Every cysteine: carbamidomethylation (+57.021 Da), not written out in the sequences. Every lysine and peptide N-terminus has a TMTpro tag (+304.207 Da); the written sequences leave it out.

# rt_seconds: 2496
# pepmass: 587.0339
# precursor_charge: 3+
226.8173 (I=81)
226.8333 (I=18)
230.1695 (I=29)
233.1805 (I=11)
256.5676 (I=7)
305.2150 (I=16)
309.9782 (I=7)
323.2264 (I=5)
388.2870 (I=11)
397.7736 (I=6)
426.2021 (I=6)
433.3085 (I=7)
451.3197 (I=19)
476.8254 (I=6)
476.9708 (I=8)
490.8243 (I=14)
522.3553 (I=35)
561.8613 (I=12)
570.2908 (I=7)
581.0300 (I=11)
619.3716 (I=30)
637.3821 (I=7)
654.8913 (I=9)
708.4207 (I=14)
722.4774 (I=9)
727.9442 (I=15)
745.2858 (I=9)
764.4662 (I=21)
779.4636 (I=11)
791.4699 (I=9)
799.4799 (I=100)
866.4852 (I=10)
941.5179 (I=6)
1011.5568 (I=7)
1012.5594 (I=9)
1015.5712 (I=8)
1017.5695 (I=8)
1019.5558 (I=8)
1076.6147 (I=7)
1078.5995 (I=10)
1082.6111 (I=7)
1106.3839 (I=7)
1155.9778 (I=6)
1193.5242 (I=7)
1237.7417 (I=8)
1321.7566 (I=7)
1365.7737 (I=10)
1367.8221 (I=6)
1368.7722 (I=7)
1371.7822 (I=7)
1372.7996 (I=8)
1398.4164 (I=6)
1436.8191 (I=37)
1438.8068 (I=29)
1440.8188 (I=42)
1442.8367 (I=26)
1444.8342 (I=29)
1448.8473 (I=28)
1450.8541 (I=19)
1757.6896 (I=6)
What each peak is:
451.3197: y1
522.3553: y2
637.3821: y3
708.4207: y4
779.4636: y5
866.4852: y6
397.7736: b2^2+
490.8243: b4^2+
561.8613: b6^2+
1237.7417: b7
619.3716: b7^2+
654.8913: b8^2+
433.3085: y1-H2O
581.0300: precursor-H2O^3+
305.2150: whole tag
Ranking: {"GKVSAADAK": "99%"}
Mods: only the fixed ones
Formula: C59[13C]21H138N14[15N]6O22
Error: -1.3 ppm
Matched intensity: 23%
Cleavages seen: 7 of 8
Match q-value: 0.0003
Protein: Twitching motility protein (pilT, Q6MGS0)
Protein's organism: Bdellovibrio bacteriovorus
Order taken from the database: G1-K2

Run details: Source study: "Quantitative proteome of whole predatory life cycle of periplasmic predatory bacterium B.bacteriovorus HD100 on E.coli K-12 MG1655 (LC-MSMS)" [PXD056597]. The specimen is from Bdellovibrio bacteriovorus HD100. Sample details: strain: HD100 and K-12 MG1655; material: cell pellet; genotype: wild type; medium: Ca/HEPES buffer. Enzyme used for proteolysis: trypsin. Data acquired on Orbitrap Fusion Lumos.